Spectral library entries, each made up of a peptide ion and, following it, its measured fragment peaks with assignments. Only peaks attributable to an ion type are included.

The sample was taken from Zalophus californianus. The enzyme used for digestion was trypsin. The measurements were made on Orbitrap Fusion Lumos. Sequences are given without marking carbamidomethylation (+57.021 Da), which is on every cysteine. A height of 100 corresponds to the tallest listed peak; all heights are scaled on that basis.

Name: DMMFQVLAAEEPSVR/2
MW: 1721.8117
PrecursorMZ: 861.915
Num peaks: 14
175.119 38 y1
219.080 26 a2
247.075 39 b2
378.116 28 b3
458.273 49 y4
587.317 26 y5
716.360 21 y6
787.398 52 y7
858.435 73 y8
971.519 100 y9
1052.574 36 y10-H2O
1070.588 57 y10
1198.647 36 y11
1345.707 16 y12
Confidence: 99%

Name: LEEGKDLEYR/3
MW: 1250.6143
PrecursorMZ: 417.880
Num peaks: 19
136.075 34 Imm-Y
158.092 15 y1-NH3
175.118 83 y1
186.123 26 internal GK
215.139 42 a2
243.134 14 b2
321.156 10 y2-NH3
338.182 68 y2
403.708 5 y6-NH3^2
440.731 12 y7^2
449.214 7 y3-H2O
467.225 32 y3
496.245 23 y8-H2O^2
505.251 7 y8^2
560.768 24 y9-H2O^2
580.309 50 y4
695.336 100 y5
823.431 9 y6
880.451 27 y7
Confidence: 99%

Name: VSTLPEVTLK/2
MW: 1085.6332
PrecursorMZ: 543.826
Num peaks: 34
129.103 3 y1-H2O
130.087 2 y1-NH3
147.113 5 y1
159.114 15 a2
169.098 4 b2-H2O
171.077 2 internal ST-H2O
187.109 10 b2
187.145 12 internal TL-CO
189.088 2 internal ST
197.129 6 internal TL-H2O
199.109 2 internal PE-CO
201.124 5 internal VT
215.140 4 internal TL
227.104 9 internal PE
229.120 4 internal EV
260.198 2 y2
270.147 33 b3-H2O
288.157 5 b3
326.173 11 internal PEV
343.710 19 y6^2
361.247 12 y3
383.231 3 b4-H2O
400.252 2 y7^2
427.221 9 internal PEVT
441.770 2 y8-H2O^2
460.315 9 y4
540.306 7 internal PEVTL
589.359 4 y5
668.401 3 y6-H2O
686.412 100 y6
799.496 13 y7
900.544 19 y8
969.565 2 y9-H2O
987.575 19 y9
Confidence: 99%

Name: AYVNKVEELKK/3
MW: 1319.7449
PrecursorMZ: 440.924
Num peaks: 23
129.102 68 y1-H2O
130.086 17 y1-NH3
136.075 100 Imm-Y
147.112 27 y1
207.112 67 a2
235.108 9 b2
235.144 12 internal YV-CO
242.187 5 internal LK
243.145 7 internal NK
263.139 4 internal YV
275.208 8 y2
342.214 6 internal VNK
358.163 6 internal VEE
437.275 9 y7^2
485.783 6 y8-NH3^2
494.292 16 y8^2
543.830 13 y9^2
625.357 6 y10^2
628.369 4 y5-H2O
646.378 19 y5
745.444 26 y6
873.541 12 y7
987.577 8 y8
Confidence: 99%

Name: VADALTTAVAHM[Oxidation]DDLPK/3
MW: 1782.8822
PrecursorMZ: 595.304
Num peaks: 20
147.113 27 y1
171.113 51 b2
226.155 21 y2-H2O
244.165 100 y2
258.108 33 internal ADA
286.140 41 b3
300.156 17 internal DAL
357.250 17 y3
657.823 20 y12^2
658.324 22 y12^2+i
807.398 32 y15^2
819.401 23 b16^2
871.400 28 y7
942.435 47 y8
977.507 28 y9-CH4SO
1041.505 23 y9
1048.542 19 y10-CH4SO
1112.539 20 y10
1149.587 21 y11-CH4SO
1213.587 21 y11
Confidence: 99%

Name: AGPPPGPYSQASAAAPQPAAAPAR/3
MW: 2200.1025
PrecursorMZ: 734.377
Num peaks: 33
169.097 5 internal AP
175.119 17 y1
198.123 7 a3
226.118 39 b3
240.134 5 internal AAP
305.161 5 b4-H2O
311.171 5 internal AAAP
323.171 10 b4
326.180 8 y3-NH3
327.189 9 y7^2
343.209 7 y3
414.247 4 y4
439.746 5 y9^2
440.246 5 y9^2+i
485.283 10 y5
512.252 6 internal PPGPY
556.318 6 y6
609.305 4 internal PPPGPY
636.345 4 y7-NH3
653.373 100 y7
737.357 6 b8
764.404 4 y8-NH3
781.433 6 y8
824.393 6 b9
878.483 97 y9
949.523 9 y10
952.450 6 b10
1020.558 8 y11
1023.487 6 b11
1092.514 5 b12-H2O
1181.559 7 b13
1323.627 6 b15
1324.637 7 b15+i
Confidence: 99%